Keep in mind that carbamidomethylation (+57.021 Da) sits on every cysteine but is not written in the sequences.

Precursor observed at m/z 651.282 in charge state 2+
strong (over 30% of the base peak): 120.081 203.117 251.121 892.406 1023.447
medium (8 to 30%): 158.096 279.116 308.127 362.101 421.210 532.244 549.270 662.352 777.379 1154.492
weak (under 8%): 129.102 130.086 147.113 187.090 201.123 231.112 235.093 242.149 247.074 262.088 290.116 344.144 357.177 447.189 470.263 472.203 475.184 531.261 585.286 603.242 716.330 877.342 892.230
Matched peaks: 251.121 a2 | 1023.447 y8 | 120.081 immonium F | 892.406 y7 | 279.116 b2 | 777.379 y6 | 662.352 y5 | 1154.492 y9 | 362.101 int. MDD | 549.270 y4 | 532.244 y4-NH3 | 475.184 int. MDDI | 147.113 y1 | 531.261 y4-H2O | 344.144 int. DDI | 290.116 y2-NH3 | 129.102 y1-H2O | 130.086 y1-NH3 | 247.074 int. MD
Hits:
* FMMDDIQ(deam)LCK	0.99
Elemental formula: C55H88N12O18S3; Protein match: bMERB domain-containing protein 1 (BMERB1, Q96MC5); Protein positions: 76-85; Protein's organism: Homo sapiens; Measured neutral mass: 1300.549 Da

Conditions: The analysed material came from Homo sapiens. Proteins were cut into peptides with trypsin. The fragments were produced by HCD.